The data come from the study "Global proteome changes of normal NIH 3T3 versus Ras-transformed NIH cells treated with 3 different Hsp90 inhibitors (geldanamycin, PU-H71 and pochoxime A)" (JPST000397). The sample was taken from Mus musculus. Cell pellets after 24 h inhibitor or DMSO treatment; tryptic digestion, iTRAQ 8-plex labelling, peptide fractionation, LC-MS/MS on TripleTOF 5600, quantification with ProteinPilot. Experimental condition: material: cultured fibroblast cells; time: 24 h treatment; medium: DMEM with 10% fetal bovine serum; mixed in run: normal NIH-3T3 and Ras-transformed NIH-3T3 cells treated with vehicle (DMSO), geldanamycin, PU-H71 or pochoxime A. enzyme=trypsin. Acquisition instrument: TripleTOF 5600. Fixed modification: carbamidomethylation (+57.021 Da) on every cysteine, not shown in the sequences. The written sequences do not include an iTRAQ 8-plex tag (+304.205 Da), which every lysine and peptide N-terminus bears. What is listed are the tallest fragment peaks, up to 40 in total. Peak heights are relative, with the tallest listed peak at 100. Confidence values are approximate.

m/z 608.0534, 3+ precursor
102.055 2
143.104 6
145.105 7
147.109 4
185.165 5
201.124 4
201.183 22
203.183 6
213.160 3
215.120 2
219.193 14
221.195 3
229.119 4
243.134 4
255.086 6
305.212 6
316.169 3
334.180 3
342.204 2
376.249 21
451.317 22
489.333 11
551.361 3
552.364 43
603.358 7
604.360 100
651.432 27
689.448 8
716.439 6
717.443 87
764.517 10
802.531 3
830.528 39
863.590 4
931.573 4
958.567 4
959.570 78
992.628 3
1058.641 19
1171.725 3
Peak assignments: {"451.317": "y1 +K", "552.364": "y2 +T", "651.432": "y3 +V", "764.517": "y4 +L", "863.590": "y5 +V", "992.628": "y6 +E", "376.249": "b1 +A", "489.333": "b2 +L", "604.360": "b3 +D", "717.443": "b4 +L", "830.528": "b5 +I", "959.570": "b6 +E", "1058.641": "b7 +V", "1171.725": "b8 +L", "689.448": "a4", "802.531": "a5", "931.573": "a6", "185.165": "internal VL-CO", "201.124": "internal VT", "213.160": "internal VL", "229.119": "internal LD", "243.134": "internal IE", "342.204": "internal LDL", "102.055": "immonium E", "305.212": "whole tag"}
Best hit: ALDLIEVLVTK
Estimated confidence: 0.99
PTMs: only the fixed ones; Formula: C70[13C]14H148N18[15N]2O23; Calculated monoisotopic mass: 1821.1437 Da; Mass error: -2.9 ppm; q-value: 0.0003; Source protein: Myb-binding protein 1A (Mybbp1a, Q7TPV4); Residues whose order the peaks leave open: none